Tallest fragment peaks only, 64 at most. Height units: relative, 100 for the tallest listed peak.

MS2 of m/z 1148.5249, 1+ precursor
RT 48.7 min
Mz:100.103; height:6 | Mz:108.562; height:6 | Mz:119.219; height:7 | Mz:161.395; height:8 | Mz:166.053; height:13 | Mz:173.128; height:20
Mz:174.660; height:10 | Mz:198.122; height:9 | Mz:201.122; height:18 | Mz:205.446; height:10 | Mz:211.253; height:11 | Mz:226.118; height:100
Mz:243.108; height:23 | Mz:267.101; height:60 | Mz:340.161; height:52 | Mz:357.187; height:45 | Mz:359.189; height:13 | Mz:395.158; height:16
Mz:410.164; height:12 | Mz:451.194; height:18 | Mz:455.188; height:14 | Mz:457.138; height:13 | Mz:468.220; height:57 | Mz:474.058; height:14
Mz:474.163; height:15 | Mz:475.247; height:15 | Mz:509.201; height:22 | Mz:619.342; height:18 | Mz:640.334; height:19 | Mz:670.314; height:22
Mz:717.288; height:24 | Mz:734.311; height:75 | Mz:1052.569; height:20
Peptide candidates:
1. SIVDPQNQTM[Oxidation] - high, 99%
Mods: oxidation on M10 | Formula: C46H77N13O19S | Precursor error: -0.3 ppm | Intensity explained: 53% | Bond coverage: 6 of 9 | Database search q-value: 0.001 | Protein: PRELI domain-containing protein 1, mitochondrial (PRELID1, Q9Y255) | Residues: 84-93 | Organism: Homo sapiens | Neutral mass: 1147.518 Da
Annotated peaks: {"166.05": "y1+", "173.13": "a2+", "201.12": "b2+", "267.10": "y2+", "340.16": "int(PQN)", "395.16": "y3+", "455.19": "int(DPQN)", "468.22": "int(PQNQ)", "509.20": "y4+", "640.33": "b6+", "670.31": "y6-CH4SO+", "717.29": "y6-NH3+", "734.31": "y6+"}

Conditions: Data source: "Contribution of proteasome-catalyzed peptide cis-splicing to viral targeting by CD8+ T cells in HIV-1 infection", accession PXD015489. Sample: Homo sapiens. Cells lysed, HLA-I complexes immunoprecipitated with W6/32, peptides acid-eluted, RP-HPLC fractionated (odd/even pools without beta2-microglobulin), label-free LC-MS/MS on Orbitrap Fusion Lumos with de novo sequencing. Digestion enzyme: none used. The spectra were recorded on Orbitrap Fusion Lumos.